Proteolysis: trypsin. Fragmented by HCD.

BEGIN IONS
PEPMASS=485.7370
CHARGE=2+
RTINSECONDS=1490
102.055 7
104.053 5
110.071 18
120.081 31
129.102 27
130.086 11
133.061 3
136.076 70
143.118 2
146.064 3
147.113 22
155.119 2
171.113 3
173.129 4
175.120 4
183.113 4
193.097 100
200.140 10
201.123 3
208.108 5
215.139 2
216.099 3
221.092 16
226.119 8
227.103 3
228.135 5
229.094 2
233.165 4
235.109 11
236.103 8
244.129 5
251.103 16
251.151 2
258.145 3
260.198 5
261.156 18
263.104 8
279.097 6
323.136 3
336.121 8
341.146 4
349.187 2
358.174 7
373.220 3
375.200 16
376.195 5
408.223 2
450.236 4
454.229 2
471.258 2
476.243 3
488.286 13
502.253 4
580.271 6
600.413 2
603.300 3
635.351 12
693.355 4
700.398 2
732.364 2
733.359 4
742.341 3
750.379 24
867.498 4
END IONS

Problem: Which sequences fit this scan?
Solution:
1) GYDFLNNK, secure

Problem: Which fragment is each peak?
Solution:
Imm-F	120.081
y1-H2O	129.102
y1-NH3	130.086
Imm-Y	136.076
y1	147.113
a2	193.097
internal LN-CO	200.140
b2	221.092
internal LN	228.135
internal NN	229.094
internal DF-CO	235.109
y2-NH3	244.129
internal YD-CO	251.103
y2	261.156
internal DF	263.104
internal YD	279.097
b3	336.121
y3-NH3	358.174
y3	375.200
y4-NH3	471.258
y4	488.286
y5	635.351
y6-H2O	732.364
y6-NH3	733.359
y6	750.379